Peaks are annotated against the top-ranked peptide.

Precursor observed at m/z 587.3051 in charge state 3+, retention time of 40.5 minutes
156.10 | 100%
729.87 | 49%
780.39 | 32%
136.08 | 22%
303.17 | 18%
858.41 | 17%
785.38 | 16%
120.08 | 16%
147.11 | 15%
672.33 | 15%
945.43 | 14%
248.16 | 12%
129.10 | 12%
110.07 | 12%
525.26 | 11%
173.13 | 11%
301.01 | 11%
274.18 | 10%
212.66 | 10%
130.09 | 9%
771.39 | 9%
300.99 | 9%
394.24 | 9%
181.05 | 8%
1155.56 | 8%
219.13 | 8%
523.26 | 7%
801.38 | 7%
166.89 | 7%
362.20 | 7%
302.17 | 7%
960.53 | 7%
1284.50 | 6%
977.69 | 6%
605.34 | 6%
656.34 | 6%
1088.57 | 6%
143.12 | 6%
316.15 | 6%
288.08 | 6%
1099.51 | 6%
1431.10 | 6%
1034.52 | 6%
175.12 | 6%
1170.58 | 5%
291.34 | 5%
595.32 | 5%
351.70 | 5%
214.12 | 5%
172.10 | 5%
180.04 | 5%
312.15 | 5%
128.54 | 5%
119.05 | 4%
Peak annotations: 147.11: y1, 248.16: y2, 362.20: y3, 525.26: y4, 672.33: y5, 801.38: y6, 945.43: y8, 1155.56: y10, 656.34: y11²⁺, 729.87: y12²⁺, 780.39: y13²⁺, 302.17: b2, 605.34: b4, 303.17: b4²⁺, 351.70: b5²⁺, 1088.57: b9, 129.10: y1-H2O, 130.09: y1-NH3, 771.39: y13-H2O²⁺, 173.13: a1, 274.18: a2, 120.08: immonium F, 136.08: immonium Y
Hits:
* K(lac)TFRPIGSEFYNTK (0.90)
Mods: lactylation on K1
Molecular formula: C81H122N20O24
Precursor mass error: -0.3 ppm
Backbone bonds with an ion: 12 of 13
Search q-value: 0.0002
Protein match: Uncharacterized protein LOC113201998 (LOC113201998, A0A6J1RTY0)
Protein positions: 139-152
Measured neutral mass: 1758.893 Da
Order taken from the database: G7-S8

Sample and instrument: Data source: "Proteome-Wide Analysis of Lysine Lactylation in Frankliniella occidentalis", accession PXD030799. Source organism: Frankliniella sp. BIOUG14947-G11. Sample conditions: material: whole insect; extract: anti-lactyllysine immunoaffinity enrichment. Proteolysis: trypsin. Instrument used: Q Exactive HF. Fragmentation used: HCD.